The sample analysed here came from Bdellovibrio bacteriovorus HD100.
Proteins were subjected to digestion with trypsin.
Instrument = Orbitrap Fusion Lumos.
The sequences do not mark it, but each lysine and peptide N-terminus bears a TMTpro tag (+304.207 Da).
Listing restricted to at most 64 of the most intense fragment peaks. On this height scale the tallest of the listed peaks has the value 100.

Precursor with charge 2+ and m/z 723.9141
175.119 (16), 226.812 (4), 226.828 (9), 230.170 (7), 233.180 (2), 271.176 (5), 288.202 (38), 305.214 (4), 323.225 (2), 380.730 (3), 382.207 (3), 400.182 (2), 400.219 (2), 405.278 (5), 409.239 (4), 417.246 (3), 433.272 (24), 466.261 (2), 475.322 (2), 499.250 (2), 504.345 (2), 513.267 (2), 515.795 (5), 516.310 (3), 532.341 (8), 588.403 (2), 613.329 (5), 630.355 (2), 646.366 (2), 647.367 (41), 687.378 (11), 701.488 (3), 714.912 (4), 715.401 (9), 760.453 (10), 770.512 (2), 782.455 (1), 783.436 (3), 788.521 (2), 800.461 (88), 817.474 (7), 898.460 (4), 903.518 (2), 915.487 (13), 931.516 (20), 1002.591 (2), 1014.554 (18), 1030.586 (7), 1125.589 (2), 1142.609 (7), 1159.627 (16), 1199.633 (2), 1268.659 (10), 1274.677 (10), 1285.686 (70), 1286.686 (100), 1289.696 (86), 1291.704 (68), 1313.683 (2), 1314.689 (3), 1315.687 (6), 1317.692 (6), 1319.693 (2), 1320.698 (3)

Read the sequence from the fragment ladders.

Precursor m/z 723.9141, charge 2+, neutral mass 1445.814 Da.

y series, C-terminal residue first, counted from water plus a proton (19.018):
y1 175.119: +156.101 = R
y2 288.202: +113.083 = L/I
y3 417.246: +129.044 = E
y4 516.310: +99.064 = V
y5 630.355: +114.045 = N
y6 687.378: +57.023 = G
y7 800.461: +113.083 = L/I
y8 915.487: +115.026 = D
y9 1014.554: +99.067 = V
Spacing between the final y ion and MH+: 432.27 = Q with the terminal +304.21

In the b series, reading runs from the N-terminus and begins at a proton (1.007):
b1 433.272: +432.265 = Q with the terminal +304.21
b2 532.341: +99.069 = V
b3 647.367: +115.026 = D
b4 760.453: +113.086 = L/I
b5 817.474: +57.021 = G
b6 931.516: +114.042 = N
b7 1030.586: +99.070 = V
b8 1159.627: +129.041 = E
Interval from the last b ion to the full peptide (MH+ less H2O): 269.18 = possibly L/I + R (order not shown)

The peptide comes out as QVDIGNVELR, calculated mass 1445.816 Da. Note that the steps do not separate L from I.

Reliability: 0.99
Peak identities:
175.119  y1
288.202  y2
417.246  y3
516.310  y4
630.355  y5
687.378  y6
800.461  y7
915.487  y8
1014.554  y9
433.272  b1
532.341  b2
647.367  b3
760.453  b4
817.474  b5
931.516  b6
1030.586  b7
1159.627  b8
271.176  y2-NH3
400.219  y3-NH3
613.329  y5-NH3
782.455  y7-H2O
783.436  y7-NH3
898.460  y8-NH3
1142.609  b8-NH3
405.278  a1
504.345  a2
903.518  a6
1002.591  a7
714.912  parent-H2O²⁺
715.401  parent-NH3²⁺
400.182  int DIGN
305.214  tag ion